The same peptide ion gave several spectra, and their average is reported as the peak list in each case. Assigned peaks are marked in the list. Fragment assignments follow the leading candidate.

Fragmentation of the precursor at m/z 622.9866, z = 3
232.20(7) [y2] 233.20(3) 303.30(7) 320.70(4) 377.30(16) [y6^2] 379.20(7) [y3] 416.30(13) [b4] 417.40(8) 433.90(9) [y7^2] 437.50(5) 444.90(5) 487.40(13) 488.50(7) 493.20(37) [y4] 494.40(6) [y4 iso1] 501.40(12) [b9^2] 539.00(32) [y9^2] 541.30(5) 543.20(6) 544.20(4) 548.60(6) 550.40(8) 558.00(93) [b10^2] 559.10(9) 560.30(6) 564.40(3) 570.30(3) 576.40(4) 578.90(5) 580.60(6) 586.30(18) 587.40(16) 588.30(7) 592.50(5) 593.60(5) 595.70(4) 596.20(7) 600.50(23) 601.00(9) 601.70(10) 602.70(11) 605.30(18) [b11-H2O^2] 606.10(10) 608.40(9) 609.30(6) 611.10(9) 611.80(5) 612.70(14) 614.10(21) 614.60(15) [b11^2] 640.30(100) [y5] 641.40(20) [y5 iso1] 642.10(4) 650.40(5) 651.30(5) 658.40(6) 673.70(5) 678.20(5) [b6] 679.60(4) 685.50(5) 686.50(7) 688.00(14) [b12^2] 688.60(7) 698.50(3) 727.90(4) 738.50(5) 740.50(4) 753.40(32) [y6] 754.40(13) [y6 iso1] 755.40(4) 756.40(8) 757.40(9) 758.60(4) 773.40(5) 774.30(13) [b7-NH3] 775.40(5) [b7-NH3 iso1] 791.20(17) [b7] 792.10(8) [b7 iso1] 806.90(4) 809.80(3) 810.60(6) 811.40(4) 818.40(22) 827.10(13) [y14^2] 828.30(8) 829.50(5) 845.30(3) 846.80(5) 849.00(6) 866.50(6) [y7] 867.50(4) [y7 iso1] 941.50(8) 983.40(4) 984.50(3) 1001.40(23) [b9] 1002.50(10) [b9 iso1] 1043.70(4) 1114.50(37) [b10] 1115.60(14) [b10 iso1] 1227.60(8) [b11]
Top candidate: ITNSM(+15.99)DIPLILFNM(+15.99)GR - near certain
Mods: oxidation on M5 and oxidation on M14
Elemental formula: C81H135N21O25S2
Calculated mass: 1865.9379 Da
Explained intensity: 56%
Bonds covered: 10 of 15
Protein's organism: Schizosaccharomyces pombe
Residues whose order the peaks leave open: I1-T2, N3-S4, M5-D6, P8-L9, G15-R16

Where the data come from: The sample was taken from Schizosaccharomyces pombe. Fragmentation method: CID. Low-resolution MS/MS; allow 0.5 m/z on fragment masses.